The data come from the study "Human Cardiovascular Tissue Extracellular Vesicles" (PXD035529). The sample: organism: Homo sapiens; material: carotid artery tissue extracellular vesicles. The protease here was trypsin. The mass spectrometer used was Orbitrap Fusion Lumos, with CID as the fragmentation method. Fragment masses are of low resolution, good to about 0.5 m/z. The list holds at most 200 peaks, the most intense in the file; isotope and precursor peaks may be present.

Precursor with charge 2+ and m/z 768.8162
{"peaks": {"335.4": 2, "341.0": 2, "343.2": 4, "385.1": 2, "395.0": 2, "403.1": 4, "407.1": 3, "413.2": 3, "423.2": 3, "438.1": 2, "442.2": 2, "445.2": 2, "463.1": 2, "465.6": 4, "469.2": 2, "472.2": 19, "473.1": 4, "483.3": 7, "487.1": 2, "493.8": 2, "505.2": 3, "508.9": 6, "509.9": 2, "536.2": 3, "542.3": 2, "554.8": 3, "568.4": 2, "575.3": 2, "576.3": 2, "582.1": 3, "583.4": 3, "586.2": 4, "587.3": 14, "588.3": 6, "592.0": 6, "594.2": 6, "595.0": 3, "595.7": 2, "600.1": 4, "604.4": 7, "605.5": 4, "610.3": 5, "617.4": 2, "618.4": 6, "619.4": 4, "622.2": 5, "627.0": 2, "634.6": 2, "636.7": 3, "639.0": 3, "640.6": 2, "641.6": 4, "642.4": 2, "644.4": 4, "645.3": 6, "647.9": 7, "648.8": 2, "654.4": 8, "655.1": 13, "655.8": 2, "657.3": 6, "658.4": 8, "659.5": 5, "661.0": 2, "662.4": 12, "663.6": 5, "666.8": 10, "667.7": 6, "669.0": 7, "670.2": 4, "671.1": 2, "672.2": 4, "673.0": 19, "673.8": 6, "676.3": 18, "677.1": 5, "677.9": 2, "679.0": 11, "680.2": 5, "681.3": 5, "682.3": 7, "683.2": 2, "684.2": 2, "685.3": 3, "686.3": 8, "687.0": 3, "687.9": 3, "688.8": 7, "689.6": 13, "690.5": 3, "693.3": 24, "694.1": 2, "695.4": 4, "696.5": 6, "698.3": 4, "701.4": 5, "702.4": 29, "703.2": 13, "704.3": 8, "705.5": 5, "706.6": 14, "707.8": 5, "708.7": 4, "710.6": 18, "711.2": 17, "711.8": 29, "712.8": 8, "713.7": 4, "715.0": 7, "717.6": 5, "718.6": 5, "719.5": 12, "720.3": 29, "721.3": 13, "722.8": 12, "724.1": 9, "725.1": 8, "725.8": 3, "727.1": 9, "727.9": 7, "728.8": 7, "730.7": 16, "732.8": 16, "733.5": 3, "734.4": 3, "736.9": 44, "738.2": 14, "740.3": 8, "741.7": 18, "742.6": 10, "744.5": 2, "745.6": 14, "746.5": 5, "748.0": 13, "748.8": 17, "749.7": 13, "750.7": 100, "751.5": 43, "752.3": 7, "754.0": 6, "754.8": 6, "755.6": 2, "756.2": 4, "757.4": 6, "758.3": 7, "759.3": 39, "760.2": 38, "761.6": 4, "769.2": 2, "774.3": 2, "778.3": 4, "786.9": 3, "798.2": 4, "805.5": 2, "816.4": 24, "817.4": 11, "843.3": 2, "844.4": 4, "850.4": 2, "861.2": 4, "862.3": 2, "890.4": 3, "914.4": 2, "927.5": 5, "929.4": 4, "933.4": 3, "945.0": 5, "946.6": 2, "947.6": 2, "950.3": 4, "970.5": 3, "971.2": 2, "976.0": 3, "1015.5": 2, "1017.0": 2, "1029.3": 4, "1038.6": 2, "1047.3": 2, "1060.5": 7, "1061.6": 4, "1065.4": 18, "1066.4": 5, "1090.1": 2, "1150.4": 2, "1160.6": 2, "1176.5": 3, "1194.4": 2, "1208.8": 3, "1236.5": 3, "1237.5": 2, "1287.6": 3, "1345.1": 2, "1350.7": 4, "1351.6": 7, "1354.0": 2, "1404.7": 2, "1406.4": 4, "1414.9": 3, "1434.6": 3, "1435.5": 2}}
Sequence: GQGSM[+15.9949]DEGTADERAP
Est. probability: 99%
PTMs: oxidation on M5 | Elemental formula: C58H93N19O28S | Monoisotopic mass: 1535.6158 Da | Share of listed intensity explained: 17% | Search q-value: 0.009 | Source protein: Lysosome membrane protein 2 (SCARB2, Q14108) | Location: 460-474 | Organism: Homo sapiens | Measured neutral mass: 1535.618 Da | Cleavage: one end was not made by the enzyme | Order not fixed by the main ion series: G1-Q2, G3-M5, D6-E7, R13-A14
Fragment annotation:
343.2: y3
472.2: y4
587.3: y5
658.4: y6
759.3: y7
816.4: y8
1060.5: y10
676.3: y13 2+
721.3: b7
778.3: b8
950.3: b10
1065.4: b11
1194.4: b12
711.2: b14 2+
693.3: a7
473.1: y4 M+1
588.3: y5 M+1
817.4: y8 M+1
1061.6: y10 M+1
1066.4: b11 M+1